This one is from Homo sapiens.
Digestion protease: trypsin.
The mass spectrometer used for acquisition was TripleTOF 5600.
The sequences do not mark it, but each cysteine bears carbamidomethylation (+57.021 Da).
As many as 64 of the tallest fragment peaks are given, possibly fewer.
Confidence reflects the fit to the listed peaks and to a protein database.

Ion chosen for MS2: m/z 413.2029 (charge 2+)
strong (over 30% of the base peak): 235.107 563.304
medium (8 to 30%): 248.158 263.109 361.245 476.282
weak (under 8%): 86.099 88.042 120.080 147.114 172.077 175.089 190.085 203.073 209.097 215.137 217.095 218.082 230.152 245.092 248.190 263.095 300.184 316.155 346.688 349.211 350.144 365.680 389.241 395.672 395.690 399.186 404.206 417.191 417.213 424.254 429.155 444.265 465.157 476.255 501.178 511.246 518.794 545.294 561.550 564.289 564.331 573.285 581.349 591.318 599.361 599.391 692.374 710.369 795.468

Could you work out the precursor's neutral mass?
824.391 Da, which is the difference m/z − 1.00728 multiplied by 2.

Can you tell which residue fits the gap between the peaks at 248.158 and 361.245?
The gap amounts to 113.087; the matching residue is leucine or isoleucine (L/I) at residue mass 113.084.

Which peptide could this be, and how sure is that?
* DFSDITK	0.95

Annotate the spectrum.
120.080 imm F, 147.114 y1, 215.137 IT internal, 230.152 y2-H2O, 235.107 a2, 245.092 b2-H2O, 248.158 y2, 346.688 y6-H2O++, 361.245 y3, 465.157 b4, 545.294 y5-H2O, 563.304 y5, 692.374 y6-H2O, 710.369 y6

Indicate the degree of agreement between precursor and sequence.
Expected m/z 413.2031; deviation -0.4 ppm.

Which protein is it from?
Nucleolar RNA helicase 2 (DDX21, Q9NR30), residues 279 to 285.

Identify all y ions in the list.
y1, y2, y3, y5 and y6.

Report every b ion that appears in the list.
b4.